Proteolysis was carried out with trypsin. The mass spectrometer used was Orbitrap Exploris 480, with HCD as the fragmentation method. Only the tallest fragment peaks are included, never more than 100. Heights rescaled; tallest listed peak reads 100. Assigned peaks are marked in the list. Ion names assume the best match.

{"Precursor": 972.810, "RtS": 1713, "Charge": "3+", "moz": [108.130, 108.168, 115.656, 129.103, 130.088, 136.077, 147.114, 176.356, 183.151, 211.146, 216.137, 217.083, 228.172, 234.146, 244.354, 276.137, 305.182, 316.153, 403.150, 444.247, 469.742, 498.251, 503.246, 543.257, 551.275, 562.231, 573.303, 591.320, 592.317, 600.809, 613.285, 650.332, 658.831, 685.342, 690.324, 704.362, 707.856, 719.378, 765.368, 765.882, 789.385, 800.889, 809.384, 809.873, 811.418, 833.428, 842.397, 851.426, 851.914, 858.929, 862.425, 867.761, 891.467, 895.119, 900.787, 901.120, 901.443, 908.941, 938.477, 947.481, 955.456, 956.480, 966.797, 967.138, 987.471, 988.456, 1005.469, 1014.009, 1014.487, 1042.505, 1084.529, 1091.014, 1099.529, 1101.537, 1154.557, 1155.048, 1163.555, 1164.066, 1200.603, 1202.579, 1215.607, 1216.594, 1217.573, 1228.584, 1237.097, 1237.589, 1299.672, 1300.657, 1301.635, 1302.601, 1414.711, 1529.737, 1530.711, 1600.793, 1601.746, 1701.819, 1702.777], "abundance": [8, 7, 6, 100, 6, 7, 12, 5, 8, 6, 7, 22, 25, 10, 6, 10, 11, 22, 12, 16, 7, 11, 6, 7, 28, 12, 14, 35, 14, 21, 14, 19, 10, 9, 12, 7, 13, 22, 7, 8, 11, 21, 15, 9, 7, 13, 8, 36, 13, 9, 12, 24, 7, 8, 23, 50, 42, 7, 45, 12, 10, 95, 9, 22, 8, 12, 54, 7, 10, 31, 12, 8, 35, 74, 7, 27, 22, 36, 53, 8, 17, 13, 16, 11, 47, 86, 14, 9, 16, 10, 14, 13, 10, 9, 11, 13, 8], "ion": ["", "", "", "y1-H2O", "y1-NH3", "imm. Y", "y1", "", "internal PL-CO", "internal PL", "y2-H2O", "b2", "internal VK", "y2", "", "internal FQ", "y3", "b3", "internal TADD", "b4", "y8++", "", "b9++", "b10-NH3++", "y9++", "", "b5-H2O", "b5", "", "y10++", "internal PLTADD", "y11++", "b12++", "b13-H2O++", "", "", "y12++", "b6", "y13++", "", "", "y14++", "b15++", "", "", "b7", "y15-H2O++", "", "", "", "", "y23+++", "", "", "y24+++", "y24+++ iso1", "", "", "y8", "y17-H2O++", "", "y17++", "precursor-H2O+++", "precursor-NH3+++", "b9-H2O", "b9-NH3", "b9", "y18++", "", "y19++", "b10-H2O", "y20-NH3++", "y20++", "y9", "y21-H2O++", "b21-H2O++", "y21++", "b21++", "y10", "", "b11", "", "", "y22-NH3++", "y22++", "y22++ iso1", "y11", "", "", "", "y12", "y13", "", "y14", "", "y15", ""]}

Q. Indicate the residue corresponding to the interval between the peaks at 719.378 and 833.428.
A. The gap amounts to 114.050; the matching residue is asparagine (N) at residue mass 114.043.

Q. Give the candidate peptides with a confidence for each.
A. TDVKFQNGDPLTADDVVYSFNREASK - very high